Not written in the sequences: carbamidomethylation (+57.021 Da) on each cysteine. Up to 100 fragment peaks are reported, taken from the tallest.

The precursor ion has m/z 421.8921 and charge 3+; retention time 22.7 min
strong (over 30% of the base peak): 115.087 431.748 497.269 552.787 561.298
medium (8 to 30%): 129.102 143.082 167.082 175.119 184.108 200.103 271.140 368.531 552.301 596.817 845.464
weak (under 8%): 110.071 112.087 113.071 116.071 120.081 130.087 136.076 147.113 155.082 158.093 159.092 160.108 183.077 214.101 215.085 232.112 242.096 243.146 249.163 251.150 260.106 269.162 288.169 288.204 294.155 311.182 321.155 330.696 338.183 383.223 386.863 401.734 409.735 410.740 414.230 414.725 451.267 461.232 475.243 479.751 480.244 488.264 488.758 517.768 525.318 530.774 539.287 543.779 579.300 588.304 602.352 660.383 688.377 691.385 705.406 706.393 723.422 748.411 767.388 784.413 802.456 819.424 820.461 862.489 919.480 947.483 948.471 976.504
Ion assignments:
  112.087 R-NH3 immonium
  115.087 a2
  136.076 Y immonium
  143.082 b2
  155.082 int PG
  158.093 y1-NH3
  175.119 y1
  200.103 int AQ
  232.112 int QM-CO
  243.146 a3
  260.106 int QM
  271.140 b3
  311.182 int PGR
  321.155 y2-NH3
  338.183 y2
  383.223 y6²⁺
  431.748 y7²⁺
  451.267 y3
  488.264 y8-H2O²⁺
  488.758 y8-NH3²⁺
  497.269 y8²⁺
  525.318 int PGRTL
  552.787 y9-NH3²⁺
  561.298 y9²⁺
  588.304 y10-NH3²⁺
  596.817 y10²⁺
  688.377 int PGRTLY
  691.385 y5-NH3
  748.411 y6-NH3
  845.464 y7-NH3
  862.489 y7
  976.504 y8-NH3
Rank 1: AAQMPGRTLYR
Certainty: high
PTMs: none
Chemical formula: C54H90N18O15S
Theoretical neutral mass: 1262.6554 Da
Precursor neutral mass: 1262.654 Da

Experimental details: Sample details: run type: standard. Fragmentation was carried out by HCD. The sample consists of synthetic peptides.